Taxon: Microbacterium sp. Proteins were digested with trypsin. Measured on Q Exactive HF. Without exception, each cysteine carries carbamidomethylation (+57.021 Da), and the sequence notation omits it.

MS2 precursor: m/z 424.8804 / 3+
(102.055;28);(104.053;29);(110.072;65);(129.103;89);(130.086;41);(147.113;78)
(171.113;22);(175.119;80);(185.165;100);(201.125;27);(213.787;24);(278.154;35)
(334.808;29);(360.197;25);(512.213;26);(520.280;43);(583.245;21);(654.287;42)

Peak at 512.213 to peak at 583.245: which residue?
With a residue mass of 71.037, alanine (A) matches the gap of 71.032.

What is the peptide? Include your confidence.
SGHTEAAVELMK (0.99)

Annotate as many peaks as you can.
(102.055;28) [immonium E];(104.053;29) [immonium M];(110.072;65) [immonium H];(129.103;89) [y(1)-H2O];(130.086;41) [y(1)-NH3];(147.113;78) [y(1)]
(171.113;22) [int(AV)];(175.119;80) [?];(185.165;100) [?];(201.125;27) [?];(213.787;24) [?];(278.154;35) [y(2)]
(334.808;29) [?];(360.197;25) [?];(512.213;26) [b(5)];(520.280;43) [y(4)];(583.245;21) [b(6)];(654.287;42) [b(7)]

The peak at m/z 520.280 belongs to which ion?
That's y(4) at m/z 520.280, in other words the last 4 residues (ELMK), charge 1+.